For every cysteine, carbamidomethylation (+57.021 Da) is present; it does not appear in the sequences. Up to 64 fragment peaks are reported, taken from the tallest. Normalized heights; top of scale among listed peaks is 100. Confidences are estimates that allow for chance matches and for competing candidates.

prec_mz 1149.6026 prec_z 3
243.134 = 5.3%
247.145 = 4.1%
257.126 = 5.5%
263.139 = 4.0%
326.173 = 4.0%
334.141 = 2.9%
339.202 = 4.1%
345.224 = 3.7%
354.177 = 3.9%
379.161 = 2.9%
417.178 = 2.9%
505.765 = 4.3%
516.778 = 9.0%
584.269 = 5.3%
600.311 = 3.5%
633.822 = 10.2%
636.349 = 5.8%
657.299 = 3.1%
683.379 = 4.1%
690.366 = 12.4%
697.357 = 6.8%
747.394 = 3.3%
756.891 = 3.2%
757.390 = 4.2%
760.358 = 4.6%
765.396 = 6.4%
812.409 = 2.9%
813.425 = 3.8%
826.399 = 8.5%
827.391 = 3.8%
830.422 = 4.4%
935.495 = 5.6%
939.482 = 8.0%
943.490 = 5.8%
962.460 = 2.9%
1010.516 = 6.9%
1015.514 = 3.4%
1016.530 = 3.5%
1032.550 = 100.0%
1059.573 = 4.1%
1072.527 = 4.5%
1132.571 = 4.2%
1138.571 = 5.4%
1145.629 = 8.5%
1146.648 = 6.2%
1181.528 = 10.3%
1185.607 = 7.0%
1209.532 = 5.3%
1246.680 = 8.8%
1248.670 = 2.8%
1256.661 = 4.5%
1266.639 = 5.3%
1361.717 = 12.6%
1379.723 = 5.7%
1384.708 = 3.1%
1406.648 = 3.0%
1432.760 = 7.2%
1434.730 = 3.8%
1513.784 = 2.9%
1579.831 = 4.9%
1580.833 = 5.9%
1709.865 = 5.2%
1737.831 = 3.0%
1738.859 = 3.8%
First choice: FVPGAGATEIELAQQLLEFADTLPGLEQYAVR
Conf.: almost certain
Other candidates: none found
Modifications: none
Theoretical neutral mass: 3445.7769 Da
Intensity explained: 55%
Backbone bonds with an ion: 17 of 31
Protein match: T-complex protein 1 subunit theta (791084, A1YM11)
Precursor neutral mass: 3445.786 Da
Order not fixed by the main ion series: F1-V2, P3-A7, T8-I10, Q15-E18, G25-L26, Q28-Y29, A30-R32
Fragment assignments:
| m/z | ion |
|---|---|
| 243.13 | internal-EI |
| 247.15 | b2 |
| 257.13 | internal-QQ |
| 334.14 | internal-FAD |
| 345.22 | y3 |
| 354.18 | internal-PGAGA |
| 516.78 | y9++ |
| 600.31 | b7 |
| 636.35 | y5 |
| 765.40 | y6 |
| 812.41 | b9-H2O |
| 935.50 | y8 |
| 943.49 | b10 |
| 1015.51 | y9-NH3 |
| 1032.55 | y9 |
| 1072.53 | b11 |
| 1145.63 | y10 |
| 1185.61 | b12 |
| 1246.68 | y11 |
| 1256.66 | b13 |
| 1361.72 | y12 |
| 1384.71 | b14 |
| 1432.76 | y13 |
| 1579.83 | y14 |
| 1580.83 | y14 iso1 |

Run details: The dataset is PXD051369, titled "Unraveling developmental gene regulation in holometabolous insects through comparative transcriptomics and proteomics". In terms of species, the sample is from Bombyx mori. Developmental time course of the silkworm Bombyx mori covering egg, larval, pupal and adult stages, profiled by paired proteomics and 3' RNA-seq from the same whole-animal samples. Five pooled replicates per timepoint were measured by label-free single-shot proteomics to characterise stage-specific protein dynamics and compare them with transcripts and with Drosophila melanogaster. The sample: material: whole animal; time: egg, freshly laid (white); stage: egg. The protein sample was treated with trypsin for digestion. Mass spectrometer Orbitrap Exploris 480, fragmentation HCD.